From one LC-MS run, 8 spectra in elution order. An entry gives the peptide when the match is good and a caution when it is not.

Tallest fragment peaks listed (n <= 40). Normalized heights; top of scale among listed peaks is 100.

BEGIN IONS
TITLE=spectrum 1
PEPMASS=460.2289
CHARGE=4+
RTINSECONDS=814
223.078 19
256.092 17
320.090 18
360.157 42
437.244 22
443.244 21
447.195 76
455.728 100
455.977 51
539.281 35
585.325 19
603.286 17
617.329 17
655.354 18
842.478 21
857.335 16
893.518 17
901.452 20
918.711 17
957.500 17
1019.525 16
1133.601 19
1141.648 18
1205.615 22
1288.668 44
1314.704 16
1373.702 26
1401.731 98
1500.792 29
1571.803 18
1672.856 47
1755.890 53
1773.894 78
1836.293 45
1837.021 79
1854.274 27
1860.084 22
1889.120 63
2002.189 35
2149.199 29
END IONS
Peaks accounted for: 223.078 [y2 +GM[Oxidation]] | 447.195 [b4] | 1288.668 [b12] | 1401.731 [b13 +L] | 1500.792 [b14 +V] | 539.281 [b15³⁺ +D] | 1672.856 [b16 +G] | 320.090 [y3-H2O] | 585.325 [y6-CH4SO] | 1205.615 [y11-H2O] | 1373.702 [y13-H2O] | 455.728 [p-H2O⁴⁺] | 455.977 [p-NH3⁴⁺] | 360.157 [int PFD]
Peptide matches:
* SPFDPAHKHTAVLVDGM[Oxidation]: 0.90
Modifications: oxidation on M17

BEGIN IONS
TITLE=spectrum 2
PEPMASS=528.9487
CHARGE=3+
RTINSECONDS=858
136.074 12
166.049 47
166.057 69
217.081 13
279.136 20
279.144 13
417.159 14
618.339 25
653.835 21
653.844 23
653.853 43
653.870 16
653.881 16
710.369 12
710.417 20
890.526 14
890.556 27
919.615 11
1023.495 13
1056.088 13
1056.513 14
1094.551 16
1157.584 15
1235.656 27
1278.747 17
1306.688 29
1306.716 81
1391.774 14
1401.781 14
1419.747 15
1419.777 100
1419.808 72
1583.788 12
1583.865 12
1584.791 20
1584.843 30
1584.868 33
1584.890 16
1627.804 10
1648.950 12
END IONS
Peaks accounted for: 279.136 [y2 +IM[Oxidation]] | 890.556 [b8] | 1235.656 [b11 +SEE] | 618.339 [b11²⁺] | 1306.688 [b12 +A] | 653.853 [b12²⁺] | 1419.777 [b13 +I] | 1401.781 [b13-H2O] | 1391.774 [a13] | 417.159 [int SEEA]
Peptide matches:
* IVKHLEGLSEEAIM[Oxidation]: 0.90
Modifications: oxidation on M14

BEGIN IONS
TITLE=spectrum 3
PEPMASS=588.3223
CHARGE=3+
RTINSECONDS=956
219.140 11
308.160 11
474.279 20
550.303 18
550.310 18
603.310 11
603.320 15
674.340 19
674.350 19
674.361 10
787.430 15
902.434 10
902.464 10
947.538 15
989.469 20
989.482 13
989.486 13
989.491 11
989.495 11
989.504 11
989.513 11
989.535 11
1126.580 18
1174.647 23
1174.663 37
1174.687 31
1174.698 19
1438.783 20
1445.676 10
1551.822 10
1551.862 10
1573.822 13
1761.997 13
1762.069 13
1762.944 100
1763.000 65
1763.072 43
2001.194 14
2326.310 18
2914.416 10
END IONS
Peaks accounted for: 603.310 [y5] | 674.350 [y6 +A] | 787.430 [y7 +L] | 902.464 [y8 +D] | 989.491 [y9 +S] | 1438.783 [y13] | 1551.862 [y14 +I] | 550.310 [y15³⁺ +P] | 308.160 [b3-NH3] | 1762.944 [p]
Peptide matches:
* NPIAKIHSDLAEERGL: 0.90
Modifications: none

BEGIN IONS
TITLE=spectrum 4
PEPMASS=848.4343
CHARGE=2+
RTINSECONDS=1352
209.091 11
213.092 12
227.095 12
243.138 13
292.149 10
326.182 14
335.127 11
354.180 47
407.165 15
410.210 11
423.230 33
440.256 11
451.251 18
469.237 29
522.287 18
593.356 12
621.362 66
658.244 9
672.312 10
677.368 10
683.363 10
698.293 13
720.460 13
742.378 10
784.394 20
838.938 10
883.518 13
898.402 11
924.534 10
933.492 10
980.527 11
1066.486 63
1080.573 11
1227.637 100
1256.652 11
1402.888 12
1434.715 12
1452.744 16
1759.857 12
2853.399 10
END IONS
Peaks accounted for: 469.237 [y5] | 522.287 [b5] | 621.362 [b6 +V] | 1227.637 [b11] | 1452.744 [b14 +PGA] | 354.180 [y4-H2O] | 1080.573 [b10-H2O] | 1434.715 [b14-H2O]
Peptide matches:
* VPPVEVVYSQEPGAQP: 0.90
Modifications: none

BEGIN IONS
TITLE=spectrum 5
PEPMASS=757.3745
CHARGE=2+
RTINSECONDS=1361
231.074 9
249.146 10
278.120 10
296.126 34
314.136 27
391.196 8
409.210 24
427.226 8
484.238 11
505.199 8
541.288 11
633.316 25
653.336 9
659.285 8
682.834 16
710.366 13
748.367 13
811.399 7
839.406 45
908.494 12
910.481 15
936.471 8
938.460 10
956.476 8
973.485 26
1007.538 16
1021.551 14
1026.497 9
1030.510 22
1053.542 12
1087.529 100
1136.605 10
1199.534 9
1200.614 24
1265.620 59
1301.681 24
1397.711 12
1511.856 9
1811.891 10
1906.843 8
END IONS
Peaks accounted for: 973.485 [y9] | 1030.510 [y10 +G] | 1087.529 [y11 +G] | 1200.614 [y12 +L] | 1301.681 [y13 +T] | 314.136 [b3 +DPT] | 427.226 [b4 +L] | 484.238 [b5 +G] | 1007.538 [b11] | 1265.620 [b13 +EE] | 633.316 [b13²⁺] | 956.476 [y9-NH3] | 296.126 [b3-H2O] | 409.210 [b4-H2O] | 748.367 [p-H2O²⁺]
Peptide matches:
* DPTLGGPARAAEEVM: 0.99
Modifications: none

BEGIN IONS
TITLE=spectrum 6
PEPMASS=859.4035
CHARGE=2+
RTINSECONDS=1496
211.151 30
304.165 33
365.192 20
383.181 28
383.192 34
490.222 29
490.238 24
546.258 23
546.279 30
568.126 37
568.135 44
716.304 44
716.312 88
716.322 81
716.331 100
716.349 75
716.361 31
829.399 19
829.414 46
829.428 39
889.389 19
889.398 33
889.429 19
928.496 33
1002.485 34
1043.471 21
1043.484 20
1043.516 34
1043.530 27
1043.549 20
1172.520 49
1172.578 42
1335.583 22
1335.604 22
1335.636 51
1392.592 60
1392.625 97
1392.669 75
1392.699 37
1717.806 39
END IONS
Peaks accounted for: 304.165 [y2 +RE] | 490.222 [y4 +AD] | 716.322 [y6 +PE] | 829.399 [y7 +I] | 1043.516 [y9 +DV] | 1172.520 [y10 +E] | 1335.604 [y11 +Y] | 1392.625 [y12 +G] | 383.192 [b4] | 546.258 [b5 +Y] | 889.398 [b8 +EDV] | 1002.485 [b9 +I]
Peptide matches:
* DPLGYEDVIPEADRE: 0.99
Modifications: none

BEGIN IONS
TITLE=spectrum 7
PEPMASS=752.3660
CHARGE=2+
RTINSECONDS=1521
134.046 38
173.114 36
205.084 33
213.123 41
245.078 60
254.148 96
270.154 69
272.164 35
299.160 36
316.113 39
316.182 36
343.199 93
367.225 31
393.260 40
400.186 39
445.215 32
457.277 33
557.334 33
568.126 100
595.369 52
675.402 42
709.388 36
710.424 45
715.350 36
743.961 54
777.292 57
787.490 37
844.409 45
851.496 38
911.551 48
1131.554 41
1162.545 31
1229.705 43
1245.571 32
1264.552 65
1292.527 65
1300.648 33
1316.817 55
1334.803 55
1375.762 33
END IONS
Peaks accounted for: 134.046 [y1 +D] | 205.084 [y2 +A] | 777.292 [y7] | 272.164 [b3 +ASL] | 343.199 [b4 +A] | 557.334 [b6 +IT] | 316.113 [y3-H2O] | 254.148 [b3-H2O]
Peptide matches:
* ASLAITGLQAEDEAD: 0.90
Modifications: none

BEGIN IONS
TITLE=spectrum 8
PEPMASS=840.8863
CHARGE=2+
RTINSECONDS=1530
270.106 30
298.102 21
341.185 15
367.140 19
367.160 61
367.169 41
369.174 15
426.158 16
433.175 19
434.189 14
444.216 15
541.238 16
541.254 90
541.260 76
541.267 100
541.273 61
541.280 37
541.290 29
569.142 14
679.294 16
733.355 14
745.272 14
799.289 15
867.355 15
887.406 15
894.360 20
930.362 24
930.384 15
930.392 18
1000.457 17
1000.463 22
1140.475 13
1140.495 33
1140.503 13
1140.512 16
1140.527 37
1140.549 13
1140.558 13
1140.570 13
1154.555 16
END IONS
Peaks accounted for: 444.216 [y5] | 541.260 [y6 +P] | 930.362 [b9] | 1140.503 [b11 +PL] | 298.102 [b3-H2O] | 426.158 [b5-H2O] | 799.289 [b8-H2O]
Peptide matches:
* EGEAGDEELPLPPGDVG: 0.60
* none of these: 0.40

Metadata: Sample organism: Homo sapiens. The analysis was done without digesting the sample with a protease. Spectrometer: TripleTOF 5600.